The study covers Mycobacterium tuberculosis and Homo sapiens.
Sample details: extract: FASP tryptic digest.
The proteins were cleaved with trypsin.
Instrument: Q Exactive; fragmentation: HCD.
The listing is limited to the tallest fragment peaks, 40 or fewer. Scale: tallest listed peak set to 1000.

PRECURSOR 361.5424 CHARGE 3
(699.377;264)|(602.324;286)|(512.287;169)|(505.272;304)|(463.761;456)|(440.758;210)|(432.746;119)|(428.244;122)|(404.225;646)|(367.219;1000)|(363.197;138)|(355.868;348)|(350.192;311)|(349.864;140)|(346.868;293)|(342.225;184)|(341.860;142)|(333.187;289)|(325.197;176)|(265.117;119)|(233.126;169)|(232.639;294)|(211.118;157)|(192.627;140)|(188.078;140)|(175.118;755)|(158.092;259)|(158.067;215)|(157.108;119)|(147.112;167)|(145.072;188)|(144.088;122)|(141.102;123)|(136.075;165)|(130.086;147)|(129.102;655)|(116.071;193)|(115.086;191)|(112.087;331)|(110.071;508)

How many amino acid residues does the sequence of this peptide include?
Residue count: 10.

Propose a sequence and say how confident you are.
RARPPTAGTR 99%

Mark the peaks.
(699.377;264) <y7>|(602.324;286) <y6>|(512.287;169) <n/a>|(505.272;304) <y5>|(463.761;456) <y9^2>|(440.758;210) <n/a>|(432.746;119) <n/a>|(428.244;122) <y8^2>|(404.225;646) <y4>|(367.219;1000) <b3-17>|(363.197;138) <n/a>|(355.868;348) <prec-17^3>|(350.192;311) <y7^2>|(349.864;140) <n/a>|(346.868;293) <n/a>|(342.225;184) <n/a>|(341.860;142) <n/a>|(333.187;289) <y3>|(325.197;176) <int ARP>|(265.117;119) <n/a>|(233.126;169) <n/a>|(232.639;294) <b4-17^2>|(211.118;157) <b2-17>|(192.627;140) <b3^2>|(188.078;140) <n/a>|(175.118;755) <y1>|(158.092;259) <y1-17>|(158.067;215) <n/a>|(157.108;119) <y1-18>|(147.112;167) <n/a>|(145.072;188) <n/a>|(144.088;122) <n/a>|(141.102;123) <n/a>|(136.075;165) <n/a>|(130.086;147) <n/a>|(129.102;655) <n/a>|(116.071;193) <n/a>|(115.086;191) <n/a>|(112.087;331) <imm(R-17)>|(110.071;508) <n/a>

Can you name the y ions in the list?
y1, y3, y4, y5, y6, y7, y8 and y9.

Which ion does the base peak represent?
Assignment for m/z 367.219: b3-17, i.e. the first 3 residues (RAR), charge 1+ after loss of ammonia.

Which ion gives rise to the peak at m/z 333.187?
The peak at m/z 333.187 belongs to y3, i.e. the last 3 residues (GTR), charge 1+.